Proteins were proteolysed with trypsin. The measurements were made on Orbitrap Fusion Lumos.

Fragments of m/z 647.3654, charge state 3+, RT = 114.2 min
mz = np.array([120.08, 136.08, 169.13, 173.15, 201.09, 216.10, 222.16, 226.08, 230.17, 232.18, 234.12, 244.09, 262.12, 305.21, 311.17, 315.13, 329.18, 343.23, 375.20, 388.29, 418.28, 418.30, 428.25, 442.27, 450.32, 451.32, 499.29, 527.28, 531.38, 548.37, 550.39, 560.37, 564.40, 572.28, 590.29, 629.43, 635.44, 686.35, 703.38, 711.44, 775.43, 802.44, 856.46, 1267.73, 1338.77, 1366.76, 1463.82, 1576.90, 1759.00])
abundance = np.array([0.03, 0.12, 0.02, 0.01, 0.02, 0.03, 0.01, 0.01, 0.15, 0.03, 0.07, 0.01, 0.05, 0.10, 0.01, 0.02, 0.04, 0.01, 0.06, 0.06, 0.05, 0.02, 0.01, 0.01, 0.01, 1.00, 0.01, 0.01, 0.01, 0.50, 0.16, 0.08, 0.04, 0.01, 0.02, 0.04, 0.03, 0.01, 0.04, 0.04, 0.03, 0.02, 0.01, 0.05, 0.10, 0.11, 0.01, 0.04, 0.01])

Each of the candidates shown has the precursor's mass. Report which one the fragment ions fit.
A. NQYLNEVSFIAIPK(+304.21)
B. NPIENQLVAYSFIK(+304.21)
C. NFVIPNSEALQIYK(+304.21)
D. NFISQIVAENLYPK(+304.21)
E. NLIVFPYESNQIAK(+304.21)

Candidate D.

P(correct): 99%
Ions assigned: 451.32 (y1) | 548.37 (y2) | 711.44 (y3) | 262.12 (b2) | 375.20 (b3) | 590.29 (b5) | 703.38 (b6) | 802.44 (b7) | 572.28 (b5-H2O) | 686.35 (b6-NH3) | 856.46 (b8-NH3) | 234.12 (a2) | 201.09 (AE internal) | 216.10 (SQ internal) | 226.08 (EN-H2O internal) | 244.09 (EN internal) | 311.17 (ISQ-H2O internal) | 315.13 (AEN internal) | 329.18 (ISQ internal) | 428.25 (SQIV internal) | 442.27 (ISQI internal) | 120.08 (immonium F) | 136.08 (immonium Y) | 305.21 (intact tag)